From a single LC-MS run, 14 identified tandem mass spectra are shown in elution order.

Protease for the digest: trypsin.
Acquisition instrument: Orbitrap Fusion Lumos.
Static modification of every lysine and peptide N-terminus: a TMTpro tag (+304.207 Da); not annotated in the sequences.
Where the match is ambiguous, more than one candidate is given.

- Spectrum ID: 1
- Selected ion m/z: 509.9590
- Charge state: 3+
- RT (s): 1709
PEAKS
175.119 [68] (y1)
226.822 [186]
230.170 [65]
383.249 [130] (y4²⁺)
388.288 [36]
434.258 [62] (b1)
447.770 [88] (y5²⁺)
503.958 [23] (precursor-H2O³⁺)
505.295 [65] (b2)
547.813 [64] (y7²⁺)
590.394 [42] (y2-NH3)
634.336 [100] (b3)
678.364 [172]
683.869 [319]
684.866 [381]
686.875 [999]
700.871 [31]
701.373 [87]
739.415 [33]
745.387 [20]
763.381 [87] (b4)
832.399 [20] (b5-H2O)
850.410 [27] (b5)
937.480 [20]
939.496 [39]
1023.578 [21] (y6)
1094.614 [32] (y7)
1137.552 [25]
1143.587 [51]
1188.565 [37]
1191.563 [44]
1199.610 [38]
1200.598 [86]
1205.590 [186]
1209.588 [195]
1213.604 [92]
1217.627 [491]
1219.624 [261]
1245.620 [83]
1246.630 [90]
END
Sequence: EAEESAKR
How sure: almost certain, 99%

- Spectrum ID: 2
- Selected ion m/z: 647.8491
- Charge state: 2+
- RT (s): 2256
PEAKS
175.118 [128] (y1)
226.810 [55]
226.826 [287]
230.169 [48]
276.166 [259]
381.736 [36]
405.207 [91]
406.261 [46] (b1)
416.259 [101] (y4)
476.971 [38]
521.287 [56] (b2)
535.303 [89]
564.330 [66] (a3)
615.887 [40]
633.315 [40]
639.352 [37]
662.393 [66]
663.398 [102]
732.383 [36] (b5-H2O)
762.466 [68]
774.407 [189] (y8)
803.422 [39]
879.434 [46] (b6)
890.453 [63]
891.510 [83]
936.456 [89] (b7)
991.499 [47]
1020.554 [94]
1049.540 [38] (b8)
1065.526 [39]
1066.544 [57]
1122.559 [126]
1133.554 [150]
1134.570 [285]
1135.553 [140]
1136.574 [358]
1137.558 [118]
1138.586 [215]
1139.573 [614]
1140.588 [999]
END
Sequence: TDASAEGLAR
How sure: highly likely, 90%
Another precursor seems to contribute: TSAVVEETR (2+), giving y2 276.17, y3 405.21, y5 633.32, b4 663.40, b5 762.47, y7 803.42, y8 890.45, b6 891.51, b7 1020.55

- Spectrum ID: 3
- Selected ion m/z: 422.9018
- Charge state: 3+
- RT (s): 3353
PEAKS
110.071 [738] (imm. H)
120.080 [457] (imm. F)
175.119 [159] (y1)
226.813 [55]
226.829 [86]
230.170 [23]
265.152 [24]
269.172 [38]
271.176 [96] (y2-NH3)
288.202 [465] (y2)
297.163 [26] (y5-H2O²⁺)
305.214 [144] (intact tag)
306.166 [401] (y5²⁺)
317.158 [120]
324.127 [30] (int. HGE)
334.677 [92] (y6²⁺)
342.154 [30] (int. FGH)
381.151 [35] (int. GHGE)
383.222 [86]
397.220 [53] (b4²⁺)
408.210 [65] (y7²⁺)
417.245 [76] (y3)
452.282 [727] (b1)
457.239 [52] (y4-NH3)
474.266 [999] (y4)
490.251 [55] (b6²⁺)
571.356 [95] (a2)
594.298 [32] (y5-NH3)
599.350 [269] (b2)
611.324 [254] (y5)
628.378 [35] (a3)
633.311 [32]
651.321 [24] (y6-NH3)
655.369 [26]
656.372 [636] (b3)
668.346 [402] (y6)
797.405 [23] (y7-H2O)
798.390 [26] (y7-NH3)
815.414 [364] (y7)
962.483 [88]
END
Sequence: FFGHGELR
How sure: almost certain, 99%

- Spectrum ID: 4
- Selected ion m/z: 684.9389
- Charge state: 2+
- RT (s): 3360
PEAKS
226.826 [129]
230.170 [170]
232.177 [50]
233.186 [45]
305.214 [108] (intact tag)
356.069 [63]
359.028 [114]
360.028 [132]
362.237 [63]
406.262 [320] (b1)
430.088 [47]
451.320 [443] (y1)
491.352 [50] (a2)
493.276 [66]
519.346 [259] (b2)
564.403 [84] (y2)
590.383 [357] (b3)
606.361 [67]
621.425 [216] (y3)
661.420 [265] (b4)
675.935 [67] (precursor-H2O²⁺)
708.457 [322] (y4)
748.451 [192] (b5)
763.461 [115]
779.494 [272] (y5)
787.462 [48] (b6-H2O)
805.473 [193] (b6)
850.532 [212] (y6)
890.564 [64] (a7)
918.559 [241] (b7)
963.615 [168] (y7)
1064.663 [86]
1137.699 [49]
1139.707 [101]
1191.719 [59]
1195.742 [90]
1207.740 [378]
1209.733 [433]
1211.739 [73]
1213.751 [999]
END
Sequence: TLAASGIK
How sure: almost certain, 99%

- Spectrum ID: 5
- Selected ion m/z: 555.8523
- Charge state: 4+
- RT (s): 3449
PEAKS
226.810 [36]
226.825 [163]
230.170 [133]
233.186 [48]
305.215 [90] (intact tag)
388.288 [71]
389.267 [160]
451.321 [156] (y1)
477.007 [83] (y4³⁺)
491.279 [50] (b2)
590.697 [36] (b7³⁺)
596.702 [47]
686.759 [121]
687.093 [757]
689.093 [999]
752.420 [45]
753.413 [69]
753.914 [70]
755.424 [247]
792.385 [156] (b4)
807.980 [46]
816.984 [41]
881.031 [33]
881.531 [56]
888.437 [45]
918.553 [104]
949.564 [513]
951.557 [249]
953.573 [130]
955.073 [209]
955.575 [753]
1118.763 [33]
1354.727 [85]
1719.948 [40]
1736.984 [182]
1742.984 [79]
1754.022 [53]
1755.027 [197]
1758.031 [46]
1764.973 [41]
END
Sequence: GEWDKIKK
How sure: highly likely, 90%

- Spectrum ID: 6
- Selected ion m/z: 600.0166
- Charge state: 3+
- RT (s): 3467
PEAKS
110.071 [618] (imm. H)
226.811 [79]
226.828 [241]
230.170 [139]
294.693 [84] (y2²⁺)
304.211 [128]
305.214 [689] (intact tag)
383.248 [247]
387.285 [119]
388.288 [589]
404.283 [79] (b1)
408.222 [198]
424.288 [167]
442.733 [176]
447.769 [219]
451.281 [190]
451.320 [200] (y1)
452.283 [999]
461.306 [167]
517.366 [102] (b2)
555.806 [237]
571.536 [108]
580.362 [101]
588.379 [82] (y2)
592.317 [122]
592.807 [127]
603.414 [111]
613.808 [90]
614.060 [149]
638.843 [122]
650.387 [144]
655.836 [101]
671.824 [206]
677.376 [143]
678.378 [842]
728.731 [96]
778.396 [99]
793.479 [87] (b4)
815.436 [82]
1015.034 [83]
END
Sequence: VIFETQSTHK
How sure: highly likely, 90%

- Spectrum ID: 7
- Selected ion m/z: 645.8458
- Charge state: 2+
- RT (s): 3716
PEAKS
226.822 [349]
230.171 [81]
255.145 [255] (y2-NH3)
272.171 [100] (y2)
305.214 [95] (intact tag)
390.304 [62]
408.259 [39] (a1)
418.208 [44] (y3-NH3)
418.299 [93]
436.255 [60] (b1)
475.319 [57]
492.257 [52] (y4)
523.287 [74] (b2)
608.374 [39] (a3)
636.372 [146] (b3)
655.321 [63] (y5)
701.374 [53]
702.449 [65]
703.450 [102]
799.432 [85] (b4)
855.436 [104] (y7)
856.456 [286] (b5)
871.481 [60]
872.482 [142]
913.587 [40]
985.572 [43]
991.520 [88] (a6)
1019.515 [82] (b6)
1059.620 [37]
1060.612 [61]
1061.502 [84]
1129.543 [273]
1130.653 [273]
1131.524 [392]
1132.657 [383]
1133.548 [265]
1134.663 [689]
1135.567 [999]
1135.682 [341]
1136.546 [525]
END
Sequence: MSLYGYPR
How sure: almost certain, 99%

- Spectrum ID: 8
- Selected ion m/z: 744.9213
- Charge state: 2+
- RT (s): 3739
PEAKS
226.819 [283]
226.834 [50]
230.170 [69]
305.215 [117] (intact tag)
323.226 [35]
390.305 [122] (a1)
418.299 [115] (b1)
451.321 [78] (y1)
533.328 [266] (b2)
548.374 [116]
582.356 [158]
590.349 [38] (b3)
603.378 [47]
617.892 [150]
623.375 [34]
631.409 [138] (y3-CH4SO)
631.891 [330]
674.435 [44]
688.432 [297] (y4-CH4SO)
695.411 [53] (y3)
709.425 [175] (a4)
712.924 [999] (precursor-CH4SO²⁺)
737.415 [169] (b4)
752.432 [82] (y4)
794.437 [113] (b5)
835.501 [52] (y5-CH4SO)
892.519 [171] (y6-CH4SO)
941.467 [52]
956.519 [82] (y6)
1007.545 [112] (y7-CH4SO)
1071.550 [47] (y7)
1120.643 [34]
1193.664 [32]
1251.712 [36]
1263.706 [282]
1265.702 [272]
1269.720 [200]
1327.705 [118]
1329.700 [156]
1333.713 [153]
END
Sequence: IDGFGPM(ox)K
How sure: highly likely, 95%

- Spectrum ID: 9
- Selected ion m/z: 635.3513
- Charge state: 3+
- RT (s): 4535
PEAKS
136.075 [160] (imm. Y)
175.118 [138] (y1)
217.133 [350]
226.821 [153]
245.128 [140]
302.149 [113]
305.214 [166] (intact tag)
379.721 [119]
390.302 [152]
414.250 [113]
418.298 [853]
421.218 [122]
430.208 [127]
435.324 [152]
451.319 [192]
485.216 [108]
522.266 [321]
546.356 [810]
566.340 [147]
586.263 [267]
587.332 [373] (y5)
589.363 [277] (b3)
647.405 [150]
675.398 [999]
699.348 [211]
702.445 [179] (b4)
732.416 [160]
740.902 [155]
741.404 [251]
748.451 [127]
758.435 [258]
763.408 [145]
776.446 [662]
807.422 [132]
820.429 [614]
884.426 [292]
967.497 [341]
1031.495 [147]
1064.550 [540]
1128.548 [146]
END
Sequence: VANIYDSLHPAMLR
How sure: highly likely, 90%
Another precursor seems to contribute: LQETPFGQLTYM(ox)R (3+), giving y3 485.22, b2 546.36, y4 586.26, b3 675.40, y5 699.35, b4 776.45, y7 884.43, y8 1031.50, y9 1128.55

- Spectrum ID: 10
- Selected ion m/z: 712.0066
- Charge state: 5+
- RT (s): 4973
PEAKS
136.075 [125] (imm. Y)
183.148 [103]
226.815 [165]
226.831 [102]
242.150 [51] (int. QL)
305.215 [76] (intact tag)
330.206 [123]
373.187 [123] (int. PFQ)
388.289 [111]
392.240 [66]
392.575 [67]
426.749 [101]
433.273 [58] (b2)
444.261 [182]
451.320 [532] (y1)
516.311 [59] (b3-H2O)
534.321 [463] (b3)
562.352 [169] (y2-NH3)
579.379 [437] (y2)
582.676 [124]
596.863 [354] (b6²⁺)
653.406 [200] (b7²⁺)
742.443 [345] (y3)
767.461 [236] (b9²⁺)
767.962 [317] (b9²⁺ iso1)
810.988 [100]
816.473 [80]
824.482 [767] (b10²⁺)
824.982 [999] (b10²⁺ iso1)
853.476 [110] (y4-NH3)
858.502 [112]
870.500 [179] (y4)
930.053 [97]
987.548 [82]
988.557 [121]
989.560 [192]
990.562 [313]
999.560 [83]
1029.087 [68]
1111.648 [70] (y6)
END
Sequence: AGTPEKLDLNPIGTGPFQLQQYQK
How sure: highly likely, 90%

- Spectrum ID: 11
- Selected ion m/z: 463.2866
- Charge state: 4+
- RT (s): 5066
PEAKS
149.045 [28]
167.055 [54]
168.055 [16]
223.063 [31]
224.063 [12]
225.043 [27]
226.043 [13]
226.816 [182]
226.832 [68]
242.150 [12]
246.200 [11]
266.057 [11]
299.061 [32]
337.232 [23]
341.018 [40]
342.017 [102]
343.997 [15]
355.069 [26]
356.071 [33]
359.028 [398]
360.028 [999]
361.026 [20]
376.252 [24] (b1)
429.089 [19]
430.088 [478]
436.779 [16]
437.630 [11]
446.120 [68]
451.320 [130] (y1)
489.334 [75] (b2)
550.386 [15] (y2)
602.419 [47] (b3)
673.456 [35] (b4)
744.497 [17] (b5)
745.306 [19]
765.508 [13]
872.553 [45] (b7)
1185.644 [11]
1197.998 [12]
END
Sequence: AILAAAGIAEDVK
How sure: highly likely, 90%

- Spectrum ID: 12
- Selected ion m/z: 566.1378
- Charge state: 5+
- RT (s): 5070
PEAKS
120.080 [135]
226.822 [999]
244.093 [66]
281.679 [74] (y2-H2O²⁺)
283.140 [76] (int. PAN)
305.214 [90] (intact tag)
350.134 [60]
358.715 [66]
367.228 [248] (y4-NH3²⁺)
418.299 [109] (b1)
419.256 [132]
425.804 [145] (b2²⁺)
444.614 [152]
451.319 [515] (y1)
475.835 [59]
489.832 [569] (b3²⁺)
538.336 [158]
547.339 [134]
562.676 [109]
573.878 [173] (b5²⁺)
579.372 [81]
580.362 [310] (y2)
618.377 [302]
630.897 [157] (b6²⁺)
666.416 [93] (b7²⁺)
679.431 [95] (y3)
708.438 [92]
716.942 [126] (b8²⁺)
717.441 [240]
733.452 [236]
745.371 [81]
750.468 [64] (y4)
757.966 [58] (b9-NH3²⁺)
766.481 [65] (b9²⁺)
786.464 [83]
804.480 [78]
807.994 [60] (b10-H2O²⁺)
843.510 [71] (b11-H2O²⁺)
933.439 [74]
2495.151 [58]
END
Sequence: LKQPANATVTAIEMAVEK
How sure: almost certain, 99%

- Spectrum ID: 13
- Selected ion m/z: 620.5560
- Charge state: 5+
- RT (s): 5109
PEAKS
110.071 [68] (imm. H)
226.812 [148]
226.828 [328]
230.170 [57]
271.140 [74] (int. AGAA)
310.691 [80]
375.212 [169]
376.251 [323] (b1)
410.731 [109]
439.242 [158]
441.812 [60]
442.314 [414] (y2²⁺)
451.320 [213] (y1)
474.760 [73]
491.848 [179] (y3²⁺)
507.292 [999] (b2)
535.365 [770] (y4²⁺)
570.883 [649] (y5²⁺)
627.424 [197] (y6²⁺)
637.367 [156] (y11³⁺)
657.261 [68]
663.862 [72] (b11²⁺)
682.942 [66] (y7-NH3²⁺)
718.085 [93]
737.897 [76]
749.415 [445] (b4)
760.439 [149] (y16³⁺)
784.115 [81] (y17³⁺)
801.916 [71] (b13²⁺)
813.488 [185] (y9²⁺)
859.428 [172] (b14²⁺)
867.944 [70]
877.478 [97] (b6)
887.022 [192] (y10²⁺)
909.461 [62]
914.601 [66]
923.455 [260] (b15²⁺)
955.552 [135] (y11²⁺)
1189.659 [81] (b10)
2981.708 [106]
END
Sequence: AMIEAGAAAVHFEDQLASVKK
How sure: almost certain, 99%

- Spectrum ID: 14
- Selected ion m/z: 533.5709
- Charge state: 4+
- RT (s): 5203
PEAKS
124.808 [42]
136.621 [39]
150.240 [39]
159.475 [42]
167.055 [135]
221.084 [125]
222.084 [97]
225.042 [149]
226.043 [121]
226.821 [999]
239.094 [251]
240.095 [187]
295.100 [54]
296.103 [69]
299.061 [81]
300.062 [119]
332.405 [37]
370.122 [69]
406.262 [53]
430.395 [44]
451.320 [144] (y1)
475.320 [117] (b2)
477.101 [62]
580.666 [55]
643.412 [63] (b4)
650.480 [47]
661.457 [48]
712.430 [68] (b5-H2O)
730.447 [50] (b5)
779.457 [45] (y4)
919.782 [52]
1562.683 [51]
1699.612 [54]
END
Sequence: GLPASILDALPAEQK
How sure: highly likely, 90%